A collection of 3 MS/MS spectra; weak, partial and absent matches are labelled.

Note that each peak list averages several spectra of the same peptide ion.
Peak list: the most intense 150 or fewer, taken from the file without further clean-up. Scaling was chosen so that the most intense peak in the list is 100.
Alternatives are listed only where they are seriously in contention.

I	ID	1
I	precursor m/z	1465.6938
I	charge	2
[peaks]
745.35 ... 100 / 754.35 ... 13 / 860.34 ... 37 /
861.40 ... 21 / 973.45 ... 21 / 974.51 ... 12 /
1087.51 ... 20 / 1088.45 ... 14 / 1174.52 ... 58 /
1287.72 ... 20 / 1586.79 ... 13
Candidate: GFGFVTYGSAQ(deam)EVNNAISNLDGIDLDGR [70%]; else GFGFVTYGSAQEVN(deam)NAISNLDGIDLDGR [10%]; else GFGFVTYGSAQEVNN(deam)AISNLDGIDLDGR [10%]
Ions assigned for the leading candidate:
745.35: y(7)
754.35: b(7)-H2O
860.34: y(8)
861.40: y(8)+i
973.45: y(9)
974.51: y(9)+i
1087.51: y(10)
1174.52: y(11)
1287.72: y(12)
1586.79: y(15)

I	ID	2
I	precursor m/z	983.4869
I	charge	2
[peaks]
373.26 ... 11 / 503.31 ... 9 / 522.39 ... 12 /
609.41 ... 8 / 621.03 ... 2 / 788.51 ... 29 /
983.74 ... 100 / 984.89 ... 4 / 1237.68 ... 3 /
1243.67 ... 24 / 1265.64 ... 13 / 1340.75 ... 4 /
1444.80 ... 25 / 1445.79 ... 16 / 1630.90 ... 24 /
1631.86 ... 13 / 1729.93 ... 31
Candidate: HVVWSNGPETASPTLQDK [90%]
Cleavages seen: 8 of 17; Order not fixed by the main ion series: H1-V2, G7-A11, P13-T14, L15-K18
Ions assigned:
373.26: y(3)-NH3
503.31: y(4)
522.39: b(4)
609.41: b(5)
788.51: y(7)
1237.68: a(12)
1243.67: y(12)
1265.64: b(12)
1340.75: y(13)-NH3
1444.80: y(14)
1630.90: y(15)
1631.86: y(15)+i
1729.93: y(16)

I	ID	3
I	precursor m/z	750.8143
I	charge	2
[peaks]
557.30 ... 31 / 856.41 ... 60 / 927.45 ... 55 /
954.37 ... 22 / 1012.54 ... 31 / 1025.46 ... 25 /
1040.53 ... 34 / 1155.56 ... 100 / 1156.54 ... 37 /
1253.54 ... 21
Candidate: GLRDDS(ph)DDAIDTK [90%]
Cleavages seen: 4 of 12; Order not fixed by the main ion series: G1-D5, S6-D8, I10-D11, T12-K13
Ions assigned:
557.30: b(5)
856.41: b(8)-H3PO4
927.45: b(9)-H3PO4
954.37: b(8)
1025.46: b(9)
1040.53: b(10)-H3PO4
1155.56: b(11)-H3PO4
1156.54: b(11)-H3PO4+i
1253.54: b(11)

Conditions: Sample species: Zea mays. Method used for fragmentation: HCD. Low-resolution MS/MS; allow 0.5 m/z on fragment masses.